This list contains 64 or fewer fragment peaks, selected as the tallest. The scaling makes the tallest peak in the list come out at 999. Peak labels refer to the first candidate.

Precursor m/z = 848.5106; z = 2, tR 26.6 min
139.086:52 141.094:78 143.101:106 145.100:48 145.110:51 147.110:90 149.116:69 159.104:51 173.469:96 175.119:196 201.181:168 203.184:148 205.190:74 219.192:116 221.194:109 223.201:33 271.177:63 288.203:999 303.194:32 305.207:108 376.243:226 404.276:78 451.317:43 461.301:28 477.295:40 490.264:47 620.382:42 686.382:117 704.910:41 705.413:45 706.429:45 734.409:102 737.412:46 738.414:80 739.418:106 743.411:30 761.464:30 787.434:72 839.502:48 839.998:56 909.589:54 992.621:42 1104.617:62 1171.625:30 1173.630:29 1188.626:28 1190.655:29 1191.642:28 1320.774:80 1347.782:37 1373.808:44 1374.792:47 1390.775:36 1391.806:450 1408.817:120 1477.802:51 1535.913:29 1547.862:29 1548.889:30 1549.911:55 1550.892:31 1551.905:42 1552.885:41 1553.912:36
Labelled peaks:
175.119 → y1 +R
288.203 → y2 +L
490.264 → y4 +SD
686.382 → y6 +PV
787.434 → y7 +T
1320.774 → y9 +TK(+304.21)
376.243 → b1 +(+304.21)-A
477.295 → b2 +T
909.589 → b3 +K(+304.21)
1408.817 → b8
704.910 → b8++
761.464 → b9++ +L
271.177 → y2-NH3
992.621 → b4-H2O
1391.806 → b8-NH3
839.502 → parent-H2O++
839.998 → parent-NH3++
705.413 → b8++ iso1
Ranked matches:
1. (+304.21)-ATK(+304.21)TPVSDLR, 99%
Modifications: an iTRAQ 8-plex tag on the N-terminus and an iTRAQ 8-plex tag on K3
Molecular formula: C60[13C]14H130N20[15N]2O22
Calculated monoisotopic mass: 1695.0140 Da
Residues the ladder does not order: P5-V6, S7-D8

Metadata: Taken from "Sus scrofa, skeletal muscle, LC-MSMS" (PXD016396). The sample was taken from Sus scrofa domesticus. Conditions of this sample: run type: fraction series; strain: Duroc x Landrace x Large White crossbred; material: longissimus dorsi skeletal muscle; multiplexed diets: control (1.31% lysine), lysine deficiency (0.83% lysine), lysine rescue, pooled reference; fraction: 14. The sample was digested using trypsin. Run on Orbitrap Fusion, fragmented with HCD.